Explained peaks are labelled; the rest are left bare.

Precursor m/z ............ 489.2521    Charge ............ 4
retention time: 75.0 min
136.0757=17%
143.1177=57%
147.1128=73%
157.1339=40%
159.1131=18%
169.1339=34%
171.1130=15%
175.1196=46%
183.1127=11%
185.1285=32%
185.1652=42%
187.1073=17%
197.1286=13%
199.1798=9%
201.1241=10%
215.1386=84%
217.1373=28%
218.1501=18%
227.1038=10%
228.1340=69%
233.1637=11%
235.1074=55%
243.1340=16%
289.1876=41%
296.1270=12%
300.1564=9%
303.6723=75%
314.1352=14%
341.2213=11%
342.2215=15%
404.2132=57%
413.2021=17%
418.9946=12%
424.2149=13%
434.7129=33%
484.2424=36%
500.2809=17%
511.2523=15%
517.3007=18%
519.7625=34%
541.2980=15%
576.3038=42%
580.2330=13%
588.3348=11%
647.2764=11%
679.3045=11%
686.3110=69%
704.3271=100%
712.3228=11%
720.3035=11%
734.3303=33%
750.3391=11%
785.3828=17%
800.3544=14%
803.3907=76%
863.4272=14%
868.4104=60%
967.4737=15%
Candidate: unassigned

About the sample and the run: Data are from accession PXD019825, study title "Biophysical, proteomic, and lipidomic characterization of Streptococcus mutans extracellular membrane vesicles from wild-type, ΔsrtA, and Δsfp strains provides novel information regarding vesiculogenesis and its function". The biological material was derived from Streptococcus mutans serotype C. The sample: material: cytoplasmic membrane; medium: Terleckyj defined medium; genotype: wild type. Digestion of the proteins employed trypsin. The measurements were made on Q Exactive HF.